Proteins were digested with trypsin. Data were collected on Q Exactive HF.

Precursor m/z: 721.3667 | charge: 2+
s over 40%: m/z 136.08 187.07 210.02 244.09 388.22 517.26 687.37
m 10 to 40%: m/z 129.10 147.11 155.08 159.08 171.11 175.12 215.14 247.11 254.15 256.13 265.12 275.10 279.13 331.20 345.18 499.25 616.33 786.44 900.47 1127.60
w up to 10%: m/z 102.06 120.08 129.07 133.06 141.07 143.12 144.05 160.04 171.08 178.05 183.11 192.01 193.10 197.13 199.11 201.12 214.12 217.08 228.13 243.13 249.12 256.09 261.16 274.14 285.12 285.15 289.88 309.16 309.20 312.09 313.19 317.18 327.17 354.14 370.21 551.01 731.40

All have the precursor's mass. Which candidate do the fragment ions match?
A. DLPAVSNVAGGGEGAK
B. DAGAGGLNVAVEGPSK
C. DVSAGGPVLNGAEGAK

The answer is B.

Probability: 99%
Matched peaks:
mz,ion
244.09,b3
388.22,y4
687.37,y7
187.07,b2
517.26,y5
616.33,y6
159.08,a2
900.47,y9
499.25,y5-H2O
129.10,y1-H2O
147.11,y1
1127.60,y12
331.20,y3
786.44,y8
155.08,int(GP)
171.11,int(GL)
214.12,int(NV)
129.07,int(AG)
228.13,int(LN)
313.19,y3-H2O
354.14,b5-H2O
285.15,int(GLN)
102.06,imm(E)
370.21,y4-H2O
143.12,int(GL-CO)